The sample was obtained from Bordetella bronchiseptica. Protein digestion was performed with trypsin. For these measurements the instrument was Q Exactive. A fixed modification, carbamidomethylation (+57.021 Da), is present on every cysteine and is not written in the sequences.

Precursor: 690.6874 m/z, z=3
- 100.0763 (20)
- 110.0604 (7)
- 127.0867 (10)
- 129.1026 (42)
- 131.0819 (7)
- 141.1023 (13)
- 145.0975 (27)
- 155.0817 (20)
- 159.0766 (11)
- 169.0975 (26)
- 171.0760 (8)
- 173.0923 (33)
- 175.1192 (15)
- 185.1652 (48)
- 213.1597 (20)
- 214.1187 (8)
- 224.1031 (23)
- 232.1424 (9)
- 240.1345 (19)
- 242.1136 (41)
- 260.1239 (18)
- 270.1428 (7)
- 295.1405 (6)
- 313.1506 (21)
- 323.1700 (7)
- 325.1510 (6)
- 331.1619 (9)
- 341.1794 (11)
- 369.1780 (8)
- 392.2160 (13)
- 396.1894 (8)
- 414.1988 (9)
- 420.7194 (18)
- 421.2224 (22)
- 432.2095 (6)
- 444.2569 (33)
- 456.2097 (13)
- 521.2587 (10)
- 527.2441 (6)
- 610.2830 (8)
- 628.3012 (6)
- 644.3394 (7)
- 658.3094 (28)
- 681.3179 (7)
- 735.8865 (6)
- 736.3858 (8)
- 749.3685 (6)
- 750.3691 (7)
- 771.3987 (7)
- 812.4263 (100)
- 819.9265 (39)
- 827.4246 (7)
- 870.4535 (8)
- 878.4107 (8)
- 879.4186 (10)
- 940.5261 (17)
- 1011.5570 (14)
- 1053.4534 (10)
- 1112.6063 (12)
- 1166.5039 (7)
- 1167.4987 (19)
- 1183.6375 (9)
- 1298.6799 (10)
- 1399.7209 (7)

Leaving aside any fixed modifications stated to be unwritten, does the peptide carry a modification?
None.

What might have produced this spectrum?
1. ATSATPAATDATAKPAAEPATR (confidence 99%)

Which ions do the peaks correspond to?
y8 812.4263; b3-H2O 242.1136; y17++ 819.9265; b2 173.0923; y4 444.2569; a2 145.0975; internal PA 169.0975; b4-H2O 313.1506; b2-H2O 155.0817; internal PAA 240.1345; b3 260.1239; y9 940.5261; y1 175.1192; y10 1011.5570; internal PAATD 456.2097; internal PA-CO 141.1023; y11 1112.6063; internal SA 159.0766; internal ATPA 341.1794; y13 1298.6799; y12 1183.6375; b5-H2O 414.1988; b4 331.1619; y4-NH3++ 214.1187; y18++ 870.4535; internal PAAE 369.1780; y15++ iso1 736.3858; y14 1399.7209; internal SA-CO 131.0819; internal ATP 270.1428; y16++ 771.3987; y6 644.3394; y15++ 735.8865; internal PAATDA 527.2441; b5 432.2095

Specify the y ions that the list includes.
y1, y4, y6, y8, y9, y10, y11, y12, y13, y14, y15, y16, y17 and y18.

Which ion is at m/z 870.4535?
What appears at m/z 870.4535 is y18++, namely the last 18 residues (TPAATDATAKPAAEPATR), charge 2+.

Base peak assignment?
Peak at m/z 812.4263, assigned y8: the last 8 residues (PAAEPATR), charge 1+.